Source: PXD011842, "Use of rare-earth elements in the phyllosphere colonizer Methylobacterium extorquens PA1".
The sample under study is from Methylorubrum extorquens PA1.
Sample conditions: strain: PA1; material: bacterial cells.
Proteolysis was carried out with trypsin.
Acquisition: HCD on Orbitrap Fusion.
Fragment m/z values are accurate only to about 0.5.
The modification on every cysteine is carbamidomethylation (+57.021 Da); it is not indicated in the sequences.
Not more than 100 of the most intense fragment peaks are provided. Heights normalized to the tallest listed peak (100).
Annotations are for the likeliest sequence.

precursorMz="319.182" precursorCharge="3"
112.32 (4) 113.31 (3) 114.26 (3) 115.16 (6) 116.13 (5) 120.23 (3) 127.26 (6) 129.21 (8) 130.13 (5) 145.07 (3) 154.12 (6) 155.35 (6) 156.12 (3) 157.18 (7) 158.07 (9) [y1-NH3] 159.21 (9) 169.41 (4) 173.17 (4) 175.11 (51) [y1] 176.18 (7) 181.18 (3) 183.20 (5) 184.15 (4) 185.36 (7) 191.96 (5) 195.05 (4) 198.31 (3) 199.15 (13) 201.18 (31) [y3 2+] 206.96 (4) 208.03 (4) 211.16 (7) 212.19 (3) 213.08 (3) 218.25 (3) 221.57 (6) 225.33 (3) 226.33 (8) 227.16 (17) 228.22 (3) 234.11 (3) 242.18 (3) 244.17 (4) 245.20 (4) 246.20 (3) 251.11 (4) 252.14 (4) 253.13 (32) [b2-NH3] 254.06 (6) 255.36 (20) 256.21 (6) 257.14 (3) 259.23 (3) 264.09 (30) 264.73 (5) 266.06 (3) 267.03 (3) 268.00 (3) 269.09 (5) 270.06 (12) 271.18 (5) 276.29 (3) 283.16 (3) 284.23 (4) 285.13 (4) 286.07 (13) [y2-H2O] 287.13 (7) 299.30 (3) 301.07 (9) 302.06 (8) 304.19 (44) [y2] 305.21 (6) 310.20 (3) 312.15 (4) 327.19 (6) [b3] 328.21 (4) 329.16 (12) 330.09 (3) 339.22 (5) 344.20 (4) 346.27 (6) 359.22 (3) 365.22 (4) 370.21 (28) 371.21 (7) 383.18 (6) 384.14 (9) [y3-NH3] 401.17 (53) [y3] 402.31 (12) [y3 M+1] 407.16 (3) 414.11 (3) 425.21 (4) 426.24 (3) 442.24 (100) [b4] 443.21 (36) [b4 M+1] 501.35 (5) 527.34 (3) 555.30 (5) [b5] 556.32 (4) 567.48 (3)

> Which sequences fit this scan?
LRGDLPER, near certain

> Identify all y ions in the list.
y1, y2 and y3.

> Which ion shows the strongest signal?
It is b4 at m/z 442.24: the first 4 residues (LRGD), charge 1+.

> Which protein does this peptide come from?
Formylmethanofuran dehydrogenase subunit C (Mext_1824, A0ABF7PFK3), residues 6 to 13.